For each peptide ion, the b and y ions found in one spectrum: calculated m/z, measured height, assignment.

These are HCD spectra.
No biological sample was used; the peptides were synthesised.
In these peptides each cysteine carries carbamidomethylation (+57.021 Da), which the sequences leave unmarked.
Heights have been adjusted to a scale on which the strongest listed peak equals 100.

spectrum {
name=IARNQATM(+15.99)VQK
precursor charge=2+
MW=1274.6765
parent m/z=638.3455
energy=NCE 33
Mass               Relative intensity label
147.11             64                 y1
275.17             55                 y2
374.24             26                 y3
378.21             21                 b7++
451.73             38                 b8++
654.37             43                 b6
755.42             43                 b7
902.45             100                b8
1001.52            92                 b9
1129.58            29                 b10
}

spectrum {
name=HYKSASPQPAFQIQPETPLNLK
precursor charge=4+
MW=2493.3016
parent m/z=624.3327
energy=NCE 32
Mass               Relative intensity label
147.11             14                 y1
244.17             7                  y4++
260.20             5                  y2
301.13             8                  b2
356.51             3                  b10+++
374.24             7                  y3
450.22             24                 b8++
456.26             21                 y8++
498.75             5                  b9++
534.27             46                 b10++
584.38             34                 y5
587.29             5                  b5
607.80             42                 b11++
671.83             56                 b12++
674.33             8                  b6
685.42             17                 y6
728.37             10                 b13++
792.40             5                  b14++
798.44             3                  y14++
899.44             18                 b8
911.52             100                y8
1004.50            4                  b18++
1067.53            5                  b10
1214.60            4                  b11
}

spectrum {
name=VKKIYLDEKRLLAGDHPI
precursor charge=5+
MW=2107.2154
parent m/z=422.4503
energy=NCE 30
Mass               Relative intensity label
132.10             7                  y1
228.17             7                  b2
229.15             100                y2
269.63             1                  y5++
305.15             1                  y6++
356.27             2                  b3
366.21             6                  y3
373.25             1                  b6++
416.91             15                 y11+++
425.26             4                  b10+++
430.77             19                 b7++
462.95             3                  b11+++
469.35             3                  b4
481.24             5                  y4
492.94             3                  y13+++
495.29             3                  b8++
496.29             4                  y9++
524.33             2                  b13+++
538.26             29                 y5
543.33             2                  b14+++
547.30             4                  y14+++
560.34             5                  y10++
581.68             9                  b15+++
609.30             20                 y6
624.86             6                  y11++
627.69             3                  y16+++
632.41             3                  b5
637.39             2                  b10++
682.37             8                  y12++
738.91             4                  y13++
820.44             3                  y14++
860.52             2                  b7
876.99             2                  y15++
}

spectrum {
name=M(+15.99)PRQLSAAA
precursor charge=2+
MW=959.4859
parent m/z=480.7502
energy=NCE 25
Mass               Relative intensity label
161.09             41                 y2
232.13             6                  y3
319.16             3                  y4
321.67             7                  b5++
365.19             28                 b6++
400.71             56                 b7++
436.23             46                 b8++
529.26             3                  b4
642.34             16                 b5
729.37             24                 b6
800.41             100                b7
871.45             15                 b8
}

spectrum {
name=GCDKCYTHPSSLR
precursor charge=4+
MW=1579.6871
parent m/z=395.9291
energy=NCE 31
Mass               Relative intensity label
175.12             16                 y1
218.06             6                  b2
280.16             53                 y5++
288.20             3                  y2
333.09             1                  b3
348.69             14                 y6++
375.24             15                 y3
399.22             7                  y7++
416.88             7                  y10+++
455.22             12                 y11+++
461.18             2                  b4
462.27             44                 y4
480.75             10                 y8++
508.56             7                  y12+++
559.32             100                y5
560.76             20                 y9++
621.21             2                  b5
624.81             2                  y10++
682.32             1                  y11++
696.38             7                  y6
784.28             1                  b6
797.43             5                  y7
}

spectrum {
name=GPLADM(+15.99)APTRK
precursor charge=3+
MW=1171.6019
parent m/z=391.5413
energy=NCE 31
Mass               Relative intensity label
147.11             17                 y1
155.08             69                 b2
251.16             10                 y4++
360.20             16                 y6++
404.26             7                  y3
417.71             22                 y7++
453.23             57                 y8++
454.23             25                 b5
501.31             100                y4
509.77             49                 y9++
572.35             34                 y5
719.39             15                 y6
834.41             14                 y7
905.45             9                  y8
}

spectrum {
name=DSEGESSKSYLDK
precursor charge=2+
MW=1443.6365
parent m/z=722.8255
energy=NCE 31
Mass               Relative intensity label
147.11             55                 y1
203.07             32                 b2
262.14             80                 y2
332.11             14                 b3
375.22             24                 y3
389.13             25                 b4
518.17             21                 b5
528.76             13                 y9++
538.29             21                 y4
557.27             87                 y10++
605.20             11                 b6
621.80             86                 y11++
625.32             44                 y5
665.31             70                 y12++
753.41             20                 y6
840.45             36                 y7
927.48             100                y8
1056.52            20                 y9
1070.43            17                 b10
1113.54            83                 y10
1298.54            29                 b12
}

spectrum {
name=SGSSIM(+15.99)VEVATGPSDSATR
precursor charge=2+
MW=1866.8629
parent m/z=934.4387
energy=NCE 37
Mass               Relative intensity label
145.06             8                  b2
175.12             20                 y1
232.09             9                  b3
276.17             6                  y2
319.12             8                  b4
347.20             6                  y3
432.21             7                  b5
434.24             87                 y4
531.26             3                  y11++
549.26             7                  y5
579.24             7                  b6
678.31             4                  b7
733.35             28                 y7
790.37             68                 y8
807.36             3                  b8
891.42             62                 y9
962.45             100                y10
1061.52            65                 y11
1190.56            81                 y12
1289.63            47                 y13
1436.67            7                  y14
}

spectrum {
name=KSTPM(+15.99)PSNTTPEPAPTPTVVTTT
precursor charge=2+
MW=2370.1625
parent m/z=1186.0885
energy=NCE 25
Mass               Relative intensity label
221.11             7                  y2
317.18             10                 b3
322.16             8                  y3
421.23             7                  y4
561.27             25                 b5
718.40             52                 y7
827.39             15                 b16++
859.40             11                 b8
916.50             48                 y9
926.44             22                 b18++
960.45             25                 b9
975.98             62                 b19++
1025.51            100                b20++
1061.49            47                 b10
1076.04            26                 b21++
1084.59            30                 y11
1126.56            22                 b22++
1287.59            32                 b12
1310.68            18                 y13
1455.68            29                 b14
1653.78            10                 b16
}

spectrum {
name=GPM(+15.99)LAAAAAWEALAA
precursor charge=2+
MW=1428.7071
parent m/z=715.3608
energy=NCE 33
Mass               Relative intensity label
161.09             38                 y2
486.24             21                 b5
557.28             32                 b6
628.31             41                 b7
699.35             22                 b8
770.39             100                b9
956.47             33                 b10
1156.55            34                 b12
}

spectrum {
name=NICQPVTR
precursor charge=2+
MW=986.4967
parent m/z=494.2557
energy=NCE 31
Mass               Relative intensity label
175.12             10                 y1
228.13             16                 b2
236.65             1                  y4++
276.17             5                  y2
375.24             1                  y3
380.69             5                  y6++
388.16             7                  b3
472.29             55                 y4
600.35             23                 y5
760.38             100                y6
873.46             1                  y7
}

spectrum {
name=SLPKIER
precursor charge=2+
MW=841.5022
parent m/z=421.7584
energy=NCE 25
Mass               Relative intensity label
175.12             2                  y1
201.12             8                  b2
273.17             1                  y4++
298.18             1                  b3
304.16             1                  y2
321.70             100                y5++
378.24             2                  y6++
417.25             7                  y3
545.34             5                  y4
642.39             44                 y5
668.40             1                  b6
}

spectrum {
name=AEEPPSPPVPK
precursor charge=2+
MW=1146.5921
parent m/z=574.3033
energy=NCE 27
Mass               Relative intensity label
147.11             1                  y1
201.09             26                 b2
244.17             11                 y2
269.17             1                  y5++
312.69             1                  y6++
330.13             8                  b3
343.23             1                  y3
361.22             13                 y7++
409.74             100                y8++
427.18             1                  b4
440.29             1                  y4
474.26             1                  y9++
524.24             1                  b5
537.34             11                 y5
538.78             1                  y10++
611.27             1                  b6
624.37             3                  y6
708.32             1                  b7
721.42             16                 y7
805.37             1                  b8
818.48             31                 y8
904.44             2                  b9
947.52             4                  y9
}